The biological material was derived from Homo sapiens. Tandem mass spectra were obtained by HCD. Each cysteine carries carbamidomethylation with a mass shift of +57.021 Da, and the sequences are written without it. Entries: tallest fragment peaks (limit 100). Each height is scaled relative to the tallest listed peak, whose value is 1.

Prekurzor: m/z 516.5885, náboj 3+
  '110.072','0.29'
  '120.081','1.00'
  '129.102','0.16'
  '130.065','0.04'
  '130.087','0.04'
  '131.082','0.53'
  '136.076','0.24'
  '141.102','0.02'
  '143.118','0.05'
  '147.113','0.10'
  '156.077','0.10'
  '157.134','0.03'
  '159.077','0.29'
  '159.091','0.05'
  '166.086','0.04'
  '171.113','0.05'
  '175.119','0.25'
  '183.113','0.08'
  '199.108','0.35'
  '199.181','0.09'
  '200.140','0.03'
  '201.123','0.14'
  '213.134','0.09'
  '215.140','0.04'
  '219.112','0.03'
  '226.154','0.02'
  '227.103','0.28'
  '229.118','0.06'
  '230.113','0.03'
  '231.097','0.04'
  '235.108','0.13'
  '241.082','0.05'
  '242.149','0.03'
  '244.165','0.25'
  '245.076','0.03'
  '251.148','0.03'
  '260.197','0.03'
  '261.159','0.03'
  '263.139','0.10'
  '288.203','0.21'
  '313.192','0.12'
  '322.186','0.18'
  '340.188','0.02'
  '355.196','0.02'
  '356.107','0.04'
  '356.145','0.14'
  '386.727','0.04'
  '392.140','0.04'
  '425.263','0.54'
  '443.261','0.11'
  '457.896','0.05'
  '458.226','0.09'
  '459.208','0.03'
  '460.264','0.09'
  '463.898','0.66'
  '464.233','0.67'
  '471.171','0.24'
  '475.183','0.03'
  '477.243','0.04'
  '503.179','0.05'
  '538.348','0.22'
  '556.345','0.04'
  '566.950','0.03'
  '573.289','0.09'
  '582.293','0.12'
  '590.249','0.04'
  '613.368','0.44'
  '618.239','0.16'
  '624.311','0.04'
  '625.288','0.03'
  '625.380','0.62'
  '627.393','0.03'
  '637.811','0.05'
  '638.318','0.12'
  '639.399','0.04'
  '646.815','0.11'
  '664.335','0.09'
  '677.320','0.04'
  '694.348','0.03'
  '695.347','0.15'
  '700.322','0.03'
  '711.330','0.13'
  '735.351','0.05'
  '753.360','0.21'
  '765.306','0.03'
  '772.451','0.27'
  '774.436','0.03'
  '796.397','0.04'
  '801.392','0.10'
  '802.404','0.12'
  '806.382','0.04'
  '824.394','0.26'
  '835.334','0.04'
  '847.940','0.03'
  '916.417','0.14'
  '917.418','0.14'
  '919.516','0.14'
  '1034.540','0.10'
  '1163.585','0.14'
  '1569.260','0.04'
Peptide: SAPEEDFFSIHIR (confidence 99%)
Precursor mass error: +1.3 ppm; Intensity explained: 64%; Bond coverage: 11 of 12; Residues whose order the peaks leave open: S1-A2
Ions assigned: immonium H (110.07), immonium F (120.08), a2 (131.08), b2 (159.08), y1 (175.12), int SI-H2O (183.11), int PE-CO (199.11), int SI (201.12), y3²⁺ (213.13), int PE (227.10), int FS (235.11), int ED (245.08), int IH (251.15), y2 (288.20), y5²⁺ (313.19), int PEE (356.15), y6²⁺ (386.73), y3 (425.26), y7²⁺ (460.26), y11³⁺ (463.90), y11³⁺+i (464.23), int PEED (471.17), y4 (538.35), y9-H2O²⁺ (573.29), y9²⁺ (582.29), int PEEDF (618.24), y5 (625.38), y10-H2O²⁺ (637.81), y10²⁺ (646.82), y11²⁺ (695.35), int PEEDFF (765.31), y6 (772.45), y7 (919.52), y8 (1034.54), y9 (1163.59)